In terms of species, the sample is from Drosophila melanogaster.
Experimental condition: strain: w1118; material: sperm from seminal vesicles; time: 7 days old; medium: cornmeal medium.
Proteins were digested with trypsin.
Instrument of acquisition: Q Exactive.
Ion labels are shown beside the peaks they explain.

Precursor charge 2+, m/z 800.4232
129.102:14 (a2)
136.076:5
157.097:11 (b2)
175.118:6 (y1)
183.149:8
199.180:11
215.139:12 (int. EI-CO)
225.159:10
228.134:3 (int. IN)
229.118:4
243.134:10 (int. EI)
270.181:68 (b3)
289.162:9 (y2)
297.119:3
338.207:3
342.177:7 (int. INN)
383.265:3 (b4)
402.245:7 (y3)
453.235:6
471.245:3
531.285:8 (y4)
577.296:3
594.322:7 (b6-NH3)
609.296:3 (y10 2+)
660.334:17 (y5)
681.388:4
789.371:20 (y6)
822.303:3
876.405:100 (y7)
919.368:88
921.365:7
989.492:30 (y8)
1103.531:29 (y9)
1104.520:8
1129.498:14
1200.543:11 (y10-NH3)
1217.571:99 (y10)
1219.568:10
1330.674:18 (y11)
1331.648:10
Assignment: GVLINNLSEEEINR, 99%
Mods: none | Monoisotopic mass: 1598.8264 Da | Precursor error: +3.4 ppm | Intensity explained: 71% | Cleavages seen: 12 of 13 | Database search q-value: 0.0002 | Protein: AT27838p (Dmel\CG14609, Q8T3W3) | Species: Drosophila melanogaster | Precursor neutral mass: 1598.832 Da